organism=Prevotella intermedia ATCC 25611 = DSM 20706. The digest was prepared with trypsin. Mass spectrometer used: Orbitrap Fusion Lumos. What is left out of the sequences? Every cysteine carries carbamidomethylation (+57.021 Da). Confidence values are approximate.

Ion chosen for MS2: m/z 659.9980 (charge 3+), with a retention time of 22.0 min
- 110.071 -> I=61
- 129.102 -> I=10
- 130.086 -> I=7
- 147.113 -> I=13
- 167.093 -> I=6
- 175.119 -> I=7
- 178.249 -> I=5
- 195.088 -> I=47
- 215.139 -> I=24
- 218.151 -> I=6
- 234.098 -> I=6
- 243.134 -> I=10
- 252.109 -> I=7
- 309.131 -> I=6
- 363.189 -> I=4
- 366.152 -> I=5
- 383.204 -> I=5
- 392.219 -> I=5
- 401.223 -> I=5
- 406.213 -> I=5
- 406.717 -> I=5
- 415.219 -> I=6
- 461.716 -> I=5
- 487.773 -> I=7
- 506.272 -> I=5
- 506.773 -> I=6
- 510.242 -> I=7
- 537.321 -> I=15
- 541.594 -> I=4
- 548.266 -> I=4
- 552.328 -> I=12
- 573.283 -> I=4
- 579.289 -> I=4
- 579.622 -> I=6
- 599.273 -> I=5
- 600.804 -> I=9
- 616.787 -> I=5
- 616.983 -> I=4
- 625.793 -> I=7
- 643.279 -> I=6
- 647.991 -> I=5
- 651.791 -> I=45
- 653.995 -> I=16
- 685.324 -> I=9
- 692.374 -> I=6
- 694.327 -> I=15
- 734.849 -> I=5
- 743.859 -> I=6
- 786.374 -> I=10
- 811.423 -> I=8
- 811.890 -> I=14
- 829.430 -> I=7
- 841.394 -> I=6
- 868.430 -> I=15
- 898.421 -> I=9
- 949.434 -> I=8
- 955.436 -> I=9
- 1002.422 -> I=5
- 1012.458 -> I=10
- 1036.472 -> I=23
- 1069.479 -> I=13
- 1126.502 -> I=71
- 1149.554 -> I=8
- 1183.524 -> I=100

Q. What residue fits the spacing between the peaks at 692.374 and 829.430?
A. A difference of 137.056 is observed; it matches histidine (H), residue mass 137.059.

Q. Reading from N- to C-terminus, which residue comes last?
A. That is lysine (K).

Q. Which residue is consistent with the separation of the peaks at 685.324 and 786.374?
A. With a residue mass of 101.048, threonine (T) matches the gap of 101.050.

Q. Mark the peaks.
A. 147.113 (y1) | 363.189 (y3) | 548.266 (y5) | 685.324 (y6) | 786.374 (y7) | 949.434 (y8) | 1036.472 (y9) | 1149.554 (y10) | 811.890 (y14^2) | 541.594 (y14^3) | 868.430 (y15^2) | 579.289 (y15^3) | 616.983 (y16^3) | 243.134 (b2) | 692.374 (b6) | 829.430 (b7) | 415.219 (b7^2) | 129.102 (y1-18) | 130.086 (y1-17) | 734.849 (y13-17^2) | 811.423 (b7-18) | 406.213 (b7-18^2) | 506.272 (b9-18^2) | 215.139 (a2) | 653.995 (prec-18^3) | 110.071 (imm. H) | 506.773 (b9-18^2 13C) | 579.622 (y15^3 13C)

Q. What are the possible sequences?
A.
- EIIHQAHLSYTHNASEK, near certain, 99%
Likely co-fragmented peptide: HGGGGGGFGGGGFGSR (2+), giving 175.119 (y1) | 195.088 (b2) | 252.109 (b3) | 309.131 (b4) | 366.152 (b5) | 694.327 (y8) | 841.394 (y9) | 898.421 (y10) | 955.436 (y11) | 1002.422 (b13) | 1012.458 (y12) | 1069.479 (y13) | 1126.502 (y14) | 1183.524 (y15)